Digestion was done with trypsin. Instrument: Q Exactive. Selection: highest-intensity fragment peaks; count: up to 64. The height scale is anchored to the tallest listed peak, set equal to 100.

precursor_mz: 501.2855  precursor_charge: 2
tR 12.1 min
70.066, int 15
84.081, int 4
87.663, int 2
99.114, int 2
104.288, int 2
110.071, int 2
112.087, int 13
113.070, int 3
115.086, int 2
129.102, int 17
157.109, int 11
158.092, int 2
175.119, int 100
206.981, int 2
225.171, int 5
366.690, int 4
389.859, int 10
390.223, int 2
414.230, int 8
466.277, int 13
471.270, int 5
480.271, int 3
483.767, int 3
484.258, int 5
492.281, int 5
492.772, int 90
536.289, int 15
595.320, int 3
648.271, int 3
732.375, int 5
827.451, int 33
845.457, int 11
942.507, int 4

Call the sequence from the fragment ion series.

For precursor m/z 501.2855 and charge 2+: neutral mass 1000.556 Da.

y ladder from the C-terminus, baseline water + proton = 19.018:
y1 175.119: +156.101 = R
y3 466.277: +291.158 = a mass that would fit K + Y
y4 595.320: +129.043 = E
y5 732.375: +137.055 = H
y6 845.457: +113.082 = L/I
Remaining mass between the last y ion and MH+: 156.11 = R

Stepping through the b ions from the N-terminus, beginning from a proton (1.007):
b ion 536.289: +535.282 = a gap, not read here
b ion 827.451: +291.162 = a mass that would fit K + Y
Going from the last b ion to the whole peptide (MH+ minus water): 156.10 = R

These singly charged ions give only part of the sequence: RLHE(291.162 Da)R. Any L could be I.

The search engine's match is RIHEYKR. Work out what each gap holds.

YK weighs 291.158, for the gap of 291.162.
The whole peptide comes to 1000.557 Da, against 1000.556 measured.

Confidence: confident
Assignments:
imm K-NH3 84.081
imm H 110.071
imm R-NH3 112.087
y1-H2O 157.109
y1-NH3 158.092
y1 175.119
y5 2+ 366.690
b3-NH3 390.223
b6 2+ 414.230
y3 466.277
precursor-H2O 2+ 492.281
precursor-NH3 2+ 492.772
b4 536.289
y4 595.320
y5 732.375
b6 827.451
y6 845.457